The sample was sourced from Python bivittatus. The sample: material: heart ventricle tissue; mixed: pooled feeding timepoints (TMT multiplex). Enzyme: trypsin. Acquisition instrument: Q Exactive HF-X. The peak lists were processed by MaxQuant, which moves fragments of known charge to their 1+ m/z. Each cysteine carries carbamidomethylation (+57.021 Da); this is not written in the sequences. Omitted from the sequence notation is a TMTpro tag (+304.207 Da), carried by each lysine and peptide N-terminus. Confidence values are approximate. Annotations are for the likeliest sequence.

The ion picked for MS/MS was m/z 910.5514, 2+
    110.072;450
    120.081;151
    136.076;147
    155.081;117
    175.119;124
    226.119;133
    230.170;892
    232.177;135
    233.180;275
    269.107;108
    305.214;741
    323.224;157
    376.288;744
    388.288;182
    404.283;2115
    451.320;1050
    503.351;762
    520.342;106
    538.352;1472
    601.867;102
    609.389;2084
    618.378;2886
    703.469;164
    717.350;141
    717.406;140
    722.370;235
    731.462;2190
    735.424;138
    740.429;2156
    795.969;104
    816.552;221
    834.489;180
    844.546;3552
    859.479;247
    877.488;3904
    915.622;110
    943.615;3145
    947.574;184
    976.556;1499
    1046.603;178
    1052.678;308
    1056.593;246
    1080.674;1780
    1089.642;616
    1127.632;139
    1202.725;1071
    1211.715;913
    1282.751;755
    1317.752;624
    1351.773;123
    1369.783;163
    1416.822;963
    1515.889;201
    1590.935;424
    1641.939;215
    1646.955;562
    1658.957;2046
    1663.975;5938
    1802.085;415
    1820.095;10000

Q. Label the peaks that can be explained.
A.
  451.32 y1 +K
  538.35 y2 +S
  609.39 y3 +A
  740.43 y4 +M
  877.49 y5 +H
  976.56 y6 +V
  1089.64 y7 +L
  1202.73 y8 +L
  601.87 y8(2+)
  1317.75 y9 +D
  1416.82 y10 +V
  404.28 b1 +V
  503.35 b2 +V
  618.38 b3 +D
  731.46 b4 +L
  844.55 b5 +L
  943.62 b6 +V
  1080.67 b7 +H
  1211.72 b8 +M
  1282.75 b9 +A
  1369.78 b10 +S
  520.34 y2-18
  859.48 y5-18
  1351.77 b10-18
  376.29 a1
  703.47 a4
  816.55 a5
  915.62 a6
  1052.68 a7
  1820.10 prec
  269.11 HM internal
  110.07 immonium H
  305.21 tag ion

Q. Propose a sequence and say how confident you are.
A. VVDLLVHMASK
Assignment confidence: secure
Other contenders: none close

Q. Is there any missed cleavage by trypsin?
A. None present.

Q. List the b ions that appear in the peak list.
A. b1, b2, b3, b4, b5, b6, b7, b8, b9 and b10.